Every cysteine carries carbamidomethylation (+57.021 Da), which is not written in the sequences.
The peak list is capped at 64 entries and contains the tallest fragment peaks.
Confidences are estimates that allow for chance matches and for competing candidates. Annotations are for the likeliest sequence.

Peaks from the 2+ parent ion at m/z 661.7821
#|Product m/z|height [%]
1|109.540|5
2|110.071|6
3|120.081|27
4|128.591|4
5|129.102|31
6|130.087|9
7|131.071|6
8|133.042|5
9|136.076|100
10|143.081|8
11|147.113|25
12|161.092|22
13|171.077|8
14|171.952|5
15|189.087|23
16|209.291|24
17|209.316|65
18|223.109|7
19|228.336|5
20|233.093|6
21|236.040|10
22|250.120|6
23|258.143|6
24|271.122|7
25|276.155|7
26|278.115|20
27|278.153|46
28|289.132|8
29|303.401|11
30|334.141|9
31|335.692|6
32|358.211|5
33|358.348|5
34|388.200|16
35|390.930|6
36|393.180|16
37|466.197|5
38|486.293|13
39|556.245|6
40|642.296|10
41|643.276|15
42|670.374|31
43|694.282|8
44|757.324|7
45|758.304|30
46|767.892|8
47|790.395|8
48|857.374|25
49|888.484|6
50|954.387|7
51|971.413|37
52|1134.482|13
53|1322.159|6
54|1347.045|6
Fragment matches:
147.11,y(1) +K
278.15,y(2) +M
393.18,y(3) +N[+0.9840]
556.25,y(4) +Y
643.28,y(5) +S
758.30,y(6) +D
857.37,y(7) +V
971.41,y(8) +N
1134.48,y(9) +Y
189.09,b(2) +TS
466.20,b(4) +YN
129.10,y(1)-H2O
130.09,y(1)-NH3
954.39,y(8)-NH3
171.08,b(2)-H2O
334.14,b(3)-H2O
161.09,a(2)
250.12,internal YN-CO
278.12,internal YN
136.08,immonium Y
Top candidate: TSYNVDSYN[+0.9840]MK
ID confidence: 99%
PTMs: deamidation on N9
Theoretical neutral mass: 1321.5496 Da
Explained intensity: 55%
Bond coverage: 9 of 10
Precursor neutral mass: 1321.550 Da

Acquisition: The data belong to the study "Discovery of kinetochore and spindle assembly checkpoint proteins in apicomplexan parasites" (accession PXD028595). Species of origin: Plasmodium berghei anka. The study seeks kinetochore and spindle assembly checkpoint proteins in apicomplexan parasites, which lack most canonical kinetochore components. Tagged candidate proteins in Plasmodium berghei were immunoprecipitated and their interacting partners identified by LC-MS/MS, leading to nine new apicomplexan kinetochore proteins. Instrument used: Q Exactive HF.